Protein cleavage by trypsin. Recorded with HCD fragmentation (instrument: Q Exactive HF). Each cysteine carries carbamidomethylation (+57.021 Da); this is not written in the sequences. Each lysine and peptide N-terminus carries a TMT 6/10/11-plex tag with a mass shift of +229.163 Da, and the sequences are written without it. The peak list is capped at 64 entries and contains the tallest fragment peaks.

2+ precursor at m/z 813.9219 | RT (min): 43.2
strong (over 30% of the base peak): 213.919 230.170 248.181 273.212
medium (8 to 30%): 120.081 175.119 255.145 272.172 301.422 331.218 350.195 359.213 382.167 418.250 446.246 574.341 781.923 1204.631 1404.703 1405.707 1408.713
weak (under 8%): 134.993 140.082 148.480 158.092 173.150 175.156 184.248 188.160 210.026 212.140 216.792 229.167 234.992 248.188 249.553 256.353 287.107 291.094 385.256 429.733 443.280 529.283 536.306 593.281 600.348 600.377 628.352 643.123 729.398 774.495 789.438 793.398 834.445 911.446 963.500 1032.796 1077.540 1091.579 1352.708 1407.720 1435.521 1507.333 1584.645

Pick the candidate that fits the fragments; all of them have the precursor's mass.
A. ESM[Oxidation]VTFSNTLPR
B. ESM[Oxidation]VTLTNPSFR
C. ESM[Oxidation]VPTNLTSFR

Candidate A. b and y ions that find a matching peak: 9 for A, 6 for B and 4 for C.

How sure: confident
Annotation: 120.08 [imm F] | 158.09 [y1-NH3] | 175.12 [y1] | 230.17 [cleaved tag] | 255.15 [y2-NH3] | 272.17 [y2] | 331.22 [a1] | 359.21 [b1] | 385.26 [y3] | 418.25 [a2] | 446.25 [b2] | 529.28 [b3-CH4SO] | 593.28 [b3] | 600.35 [y5] | 628.35 [b4-CH4SO] | 729.40 [b5-CH4SO] | 781.92 [precursor-CH4SO++] | 793.40 [b5] | 834.45 [y7] | 963.50 [b7-CH4SO] | 1077.54 [b8-CH4SO] | 1204.63 [y11-CH4SO]